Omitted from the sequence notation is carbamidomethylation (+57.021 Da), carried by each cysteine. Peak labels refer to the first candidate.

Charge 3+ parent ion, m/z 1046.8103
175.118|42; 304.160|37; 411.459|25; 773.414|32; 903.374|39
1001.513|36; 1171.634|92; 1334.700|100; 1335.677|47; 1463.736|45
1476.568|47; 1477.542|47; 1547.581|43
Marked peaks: 175.118 is y1+ +R | 304.160 is y2+ +E | 773.414 is y6+ | 1001.513 is y8+ +ID | 1171.634 is y10+ +GL | 1334.700 is y11+ +Y | 1463.736 is y12+ +E | 1476.568 is b12+ | 1547.581 is b13+ +A
Candidates, best first: {"DTDRDYYMSAEEAKEYGLIDQVIEER": "high"}
Modifications: none; Chemical formula: C134H204N34O51S; Calculated mass: 3137.4135 Da; Precursor mass error: -1.4 ppm; Intensity explained: 75%; Bond coverage: 9 of 25; Order taken from the database: D1-E12, G17-L18, I19-D20, Q21-E24

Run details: Recorded for this sample: organism: Trichodesmium; material: colonies of mixed morphology; setting: open ocean surface, subtropical Atlantic; extract: SDS protein extract, tryptic digest. Peptides were produced with trypsin as the protease. What were the spectra measured on? Q Exactive HF.